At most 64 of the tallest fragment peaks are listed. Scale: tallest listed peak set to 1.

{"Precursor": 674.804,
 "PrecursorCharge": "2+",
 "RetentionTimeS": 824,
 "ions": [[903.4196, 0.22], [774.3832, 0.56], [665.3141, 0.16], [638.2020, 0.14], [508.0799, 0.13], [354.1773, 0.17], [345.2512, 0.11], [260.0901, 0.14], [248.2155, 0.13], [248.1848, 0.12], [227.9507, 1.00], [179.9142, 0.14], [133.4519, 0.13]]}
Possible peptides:
1) SGDSVEPGDQTTR, high, 90%
Mods: none; Calculated mass: 1347.5903 Da; Observed mass: 1347.593 Da
Peaks accounted for: 260.0901 (b3), 774.3832 (y7), 903.4196 (y8)

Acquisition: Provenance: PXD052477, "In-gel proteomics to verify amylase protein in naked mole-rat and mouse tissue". The study covers Mus musculus and Heterocephalus glaber. The study asks how naked mole-rat hearts handle glycogen under anoxia and whether amylase protein is present in naked mole-rat and mouse organs. Heart, liver and brain homogenates from both species were separated by SDS-PAGE, and bands in the expected amylase size ranges were excised and analysed by proteomics to verify amylase. Sample conditions: extract: in-gel tryptic digest. The peptides come from proteins digested with trypsin. Peptides were fragmented with HCD and the spectra were recorded on Orbitrap Exploris 480.